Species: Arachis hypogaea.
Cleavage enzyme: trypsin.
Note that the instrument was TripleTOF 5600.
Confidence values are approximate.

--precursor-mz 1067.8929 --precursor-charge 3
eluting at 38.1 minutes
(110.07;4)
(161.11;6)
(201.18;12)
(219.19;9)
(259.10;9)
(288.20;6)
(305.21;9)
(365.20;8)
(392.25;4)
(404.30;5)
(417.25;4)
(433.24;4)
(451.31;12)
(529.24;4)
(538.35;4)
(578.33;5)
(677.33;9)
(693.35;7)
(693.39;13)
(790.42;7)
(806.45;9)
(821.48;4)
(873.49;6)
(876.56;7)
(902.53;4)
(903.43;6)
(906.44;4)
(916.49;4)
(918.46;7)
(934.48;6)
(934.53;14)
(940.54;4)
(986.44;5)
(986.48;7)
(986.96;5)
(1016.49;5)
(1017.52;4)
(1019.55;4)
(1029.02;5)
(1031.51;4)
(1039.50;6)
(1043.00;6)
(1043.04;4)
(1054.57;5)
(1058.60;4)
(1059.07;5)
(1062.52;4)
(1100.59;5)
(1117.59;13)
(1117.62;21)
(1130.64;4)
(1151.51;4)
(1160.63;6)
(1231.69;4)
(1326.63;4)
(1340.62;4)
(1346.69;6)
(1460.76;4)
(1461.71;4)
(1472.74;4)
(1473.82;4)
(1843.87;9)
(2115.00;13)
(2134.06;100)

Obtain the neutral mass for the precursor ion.
In daltons, 3200.657, from (m/z − 1.00728) × 3.

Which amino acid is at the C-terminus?
K, that is, lysine.

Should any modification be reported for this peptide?
Yes, the following: an iTRAQ 8-plex tag on the N-terminus and an iTRAQ 8-plex tag on K22.

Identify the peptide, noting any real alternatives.
[iTRAQ8plex]-SSVDIQPEWNMHDQIPFSTFSK[iTRAQ8plex] (99%)

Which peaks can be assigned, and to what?
451.31 is y1 | 538.35 is y2 | 873.49 is y5 | 1117.62 is y7 | 392.25 is b1 | 806.45 is b5 | 934.53 is b6 | 1160.63 is b8 | 1346.69 is b9 | 1460.76 is b10 | 1843.87 is b13 | 986.48 is b14(2+) | 1043.00 is b15(2+) | 1100.59 is y7-NH3 | 916.49 is b6-H2O | 110.07 is Imm-H | 305.21 is whole tag

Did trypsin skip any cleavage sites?
Zero.

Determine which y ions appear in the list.
y1, y2, y5 and y7.

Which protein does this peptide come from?
Eukaryotic translation initiation factor 3 subunit D (Ahy_A10g051089, A0A444WYH7), residues 161 to 182.

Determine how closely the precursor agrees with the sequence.
Error in ppm: +15.8 (calculated m/z 1067.8760).